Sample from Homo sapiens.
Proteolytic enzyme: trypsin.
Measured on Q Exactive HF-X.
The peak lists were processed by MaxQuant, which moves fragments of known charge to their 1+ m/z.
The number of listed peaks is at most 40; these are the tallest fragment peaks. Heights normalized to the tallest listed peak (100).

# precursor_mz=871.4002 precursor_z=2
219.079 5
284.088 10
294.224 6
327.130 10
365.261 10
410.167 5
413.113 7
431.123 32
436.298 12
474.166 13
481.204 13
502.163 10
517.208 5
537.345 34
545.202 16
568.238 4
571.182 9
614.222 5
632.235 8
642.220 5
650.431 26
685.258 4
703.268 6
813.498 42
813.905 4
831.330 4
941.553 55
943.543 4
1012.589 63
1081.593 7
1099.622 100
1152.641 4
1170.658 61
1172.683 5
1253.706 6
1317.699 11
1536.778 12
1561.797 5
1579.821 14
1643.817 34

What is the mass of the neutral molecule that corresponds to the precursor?
Result 1740.786 Da; calc: (m/z − 1.00728) × 2.

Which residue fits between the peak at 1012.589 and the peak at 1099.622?
The step is 87.033; serine (S) has residue mass 87.032 and matches it.

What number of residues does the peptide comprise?
Residue count: 16.

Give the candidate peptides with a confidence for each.
AS[+79.9663]GEM[+15.9949]ASAQYITAALR[+6.0201]
Estimated confidence: 99%

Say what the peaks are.
ion	m/z
internal M[+15.9949]A	219.079
y2	294.224
b4-H3PO4	327.130
y3	365.261
y4	436.298
b5-H3PO4	474.166
y5	537.345
b6-H3PO4	545.202
b7-H3PO4	632.235
y6	650.431
b8-H3PO4	703.268
y7	813.498
b9-H3PO4	831.330
y8	941.553
y9	1012.589
y10	1099.622
y11-H2O	1152.641
y11	1170.658
y12	1317.699